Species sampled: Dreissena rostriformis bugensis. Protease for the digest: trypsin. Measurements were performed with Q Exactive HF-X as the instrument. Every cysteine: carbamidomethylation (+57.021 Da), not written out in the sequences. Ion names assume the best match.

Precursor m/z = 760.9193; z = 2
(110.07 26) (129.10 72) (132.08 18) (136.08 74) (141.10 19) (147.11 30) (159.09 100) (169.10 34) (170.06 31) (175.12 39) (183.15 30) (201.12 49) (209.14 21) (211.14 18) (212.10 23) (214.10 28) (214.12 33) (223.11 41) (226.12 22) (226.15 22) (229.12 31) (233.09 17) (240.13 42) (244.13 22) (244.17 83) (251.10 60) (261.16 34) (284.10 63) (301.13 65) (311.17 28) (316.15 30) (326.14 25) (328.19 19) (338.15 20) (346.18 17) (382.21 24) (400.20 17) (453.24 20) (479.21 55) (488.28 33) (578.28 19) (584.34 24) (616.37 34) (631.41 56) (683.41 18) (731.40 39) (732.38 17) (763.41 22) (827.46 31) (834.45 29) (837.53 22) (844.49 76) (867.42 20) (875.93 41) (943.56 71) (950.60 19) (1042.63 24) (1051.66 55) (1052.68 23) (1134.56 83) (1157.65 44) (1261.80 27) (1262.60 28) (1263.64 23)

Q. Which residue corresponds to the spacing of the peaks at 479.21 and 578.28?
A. Observed difference: 99.07. Matching residue: valine (V). Residue mass: 99.07.

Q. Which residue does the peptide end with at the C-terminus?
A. K = lysine.

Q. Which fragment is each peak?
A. 147.11 [y1 +K], 261.16 [y2 +N], 488.28 [y5 +GAV], 616.37 [y6 +K], 731.40 [y7 +D], 844.49 [y8 +L], 943.56 [y9 +V], 1042.63 [y10 +V], 1157.65 [y11 +D], 251.10 [b2 +YS], 479.21 [b4 +ID], 578.28 [b5 +V], 129.10 [y1-H2O], 244.13 [y2-NH3], 827.46 [y8-NH3], 233.09 [b2-H2O], 346.18 [b3-H2O], 223.11 [a2], 316.15 [int SID], 328.19 [int IDV], 136.08 [Imm-Y]

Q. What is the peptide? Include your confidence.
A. {"YSIDVVLDKGAVNK": 0.99}

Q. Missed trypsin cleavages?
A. 1 in total, after K9.

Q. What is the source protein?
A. 60S ribosomal protein L27 (DPMN_064641, A0A9D4CDY1, Dreissena polymorpha), residues 85 to 98.

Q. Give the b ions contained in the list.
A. b2, b4 and b5.

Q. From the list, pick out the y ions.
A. y1, y2, y5, y6, y7, y8, y9, y10 and y11.